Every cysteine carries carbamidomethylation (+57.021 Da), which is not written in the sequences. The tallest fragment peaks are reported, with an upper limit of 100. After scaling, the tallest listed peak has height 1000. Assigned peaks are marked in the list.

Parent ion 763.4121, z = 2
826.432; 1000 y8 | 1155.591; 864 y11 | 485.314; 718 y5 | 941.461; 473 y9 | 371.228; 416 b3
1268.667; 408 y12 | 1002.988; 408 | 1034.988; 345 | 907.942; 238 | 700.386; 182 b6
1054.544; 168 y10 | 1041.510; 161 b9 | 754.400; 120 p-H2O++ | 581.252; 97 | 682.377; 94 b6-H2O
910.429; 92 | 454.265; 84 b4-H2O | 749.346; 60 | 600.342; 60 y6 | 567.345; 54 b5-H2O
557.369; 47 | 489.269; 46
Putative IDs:
* EKITLDPEDPAAVK (99%)
PTMs: none; Formula: C67H112N16O24; Calculated monoisotopic mass: 1524.8035 Da; Share of listed intensity explained: 78%; Bonds covered: 7 of 13; Measured neutral mass: 1524.810 Da

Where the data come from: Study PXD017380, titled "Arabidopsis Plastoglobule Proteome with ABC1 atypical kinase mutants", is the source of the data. Taxon: Arabidopsis thaliana. Proteolytic enzyme: trypsin. Mass spectrometer: Q Exactive.